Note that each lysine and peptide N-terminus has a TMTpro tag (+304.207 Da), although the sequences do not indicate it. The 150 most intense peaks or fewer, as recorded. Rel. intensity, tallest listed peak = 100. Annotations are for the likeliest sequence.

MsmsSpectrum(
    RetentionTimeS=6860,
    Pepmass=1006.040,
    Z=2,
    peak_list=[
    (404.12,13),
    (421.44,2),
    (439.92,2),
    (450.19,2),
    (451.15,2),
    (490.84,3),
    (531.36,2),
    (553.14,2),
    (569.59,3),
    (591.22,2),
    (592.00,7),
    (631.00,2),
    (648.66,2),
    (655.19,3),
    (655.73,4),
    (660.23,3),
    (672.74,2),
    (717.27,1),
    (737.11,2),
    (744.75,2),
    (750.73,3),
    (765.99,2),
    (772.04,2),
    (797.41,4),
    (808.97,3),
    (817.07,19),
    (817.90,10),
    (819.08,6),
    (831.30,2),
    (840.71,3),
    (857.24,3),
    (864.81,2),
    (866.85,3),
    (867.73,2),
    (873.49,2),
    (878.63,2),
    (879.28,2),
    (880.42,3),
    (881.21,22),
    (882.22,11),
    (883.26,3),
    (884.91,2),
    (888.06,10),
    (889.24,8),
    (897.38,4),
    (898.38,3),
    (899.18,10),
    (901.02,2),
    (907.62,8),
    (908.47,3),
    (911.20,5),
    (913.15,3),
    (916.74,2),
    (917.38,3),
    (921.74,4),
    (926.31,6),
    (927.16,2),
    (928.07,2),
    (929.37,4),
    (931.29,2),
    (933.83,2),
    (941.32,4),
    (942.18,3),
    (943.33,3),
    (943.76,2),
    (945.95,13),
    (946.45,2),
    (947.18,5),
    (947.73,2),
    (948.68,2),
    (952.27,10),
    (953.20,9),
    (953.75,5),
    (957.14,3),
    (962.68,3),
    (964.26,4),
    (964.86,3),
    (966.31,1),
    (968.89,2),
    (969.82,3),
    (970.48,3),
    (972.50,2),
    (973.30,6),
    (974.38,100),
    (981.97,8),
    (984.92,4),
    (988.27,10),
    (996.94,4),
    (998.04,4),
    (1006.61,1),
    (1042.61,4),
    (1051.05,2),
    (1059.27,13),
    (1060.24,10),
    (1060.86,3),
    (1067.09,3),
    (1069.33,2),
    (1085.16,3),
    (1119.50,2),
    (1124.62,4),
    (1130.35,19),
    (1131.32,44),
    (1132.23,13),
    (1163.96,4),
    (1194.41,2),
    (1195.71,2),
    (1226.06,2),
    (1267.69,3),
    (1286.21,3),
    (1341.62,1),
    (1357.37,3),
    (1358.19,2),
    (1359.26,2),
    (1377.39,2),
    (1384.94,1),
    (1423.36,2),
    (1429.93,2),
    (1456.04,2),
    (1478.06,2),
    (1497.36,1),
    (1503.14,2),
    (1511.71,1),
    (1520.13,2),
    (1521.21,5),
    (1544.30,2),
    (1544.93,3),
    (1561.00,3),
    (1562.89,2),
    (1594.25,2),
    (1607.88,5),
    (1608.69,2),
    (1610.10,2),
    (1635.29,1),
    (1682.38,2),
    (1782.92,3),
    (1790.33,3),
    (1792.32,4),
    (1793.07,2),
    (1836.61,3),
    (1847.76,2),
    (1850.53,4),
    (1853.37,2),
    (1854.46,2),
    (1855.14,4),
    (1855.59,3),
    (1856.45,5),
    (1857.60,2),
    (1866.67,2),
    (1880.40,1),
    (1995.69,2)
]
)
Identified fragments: {"881.21": "y5", "1130.35": "b7", "817.07": "b4", "1059.27": "b6", "404.12": "b1", "882.22": "y5 isotope", "952.27": "y6", "817.90": "b4 isotope", "1060.24": "b6 isotope", "655.19": "y3", "1357.37": "y9", "451.15": "y1", "1194.41": "y8", "946.45": "b5", "1358.19": "y9 isotope"}
Top hit: VSYYEIAPEGM(+15.99)K
Assignment confidence: 0.99
Modifications: oxidation on M11
Theoretical neutral mass: 2010.0629 Da
Share of listed intensity explained: 20%
Bond coverage: 8 of 11

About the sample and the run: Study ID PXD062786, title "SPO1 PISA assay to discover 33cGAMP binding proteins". Taxonomy: Bacillus phage SPO1. Recorded for this sample: material: phage-infected cell lysate; extract: soluble protein after heat treatment (PISA); multiplexed conditions: buffer control, 3′3′-cGAMP 200 µM, 3′3′-cGG 200 µM; heat gradient 48–58 °C. Proteolysis: trypsin. Recorded with CID fragmentation (instrument: Orbitrap Eclipse). Fragments were measured at unit resolution, so match them within 0.5 m/z.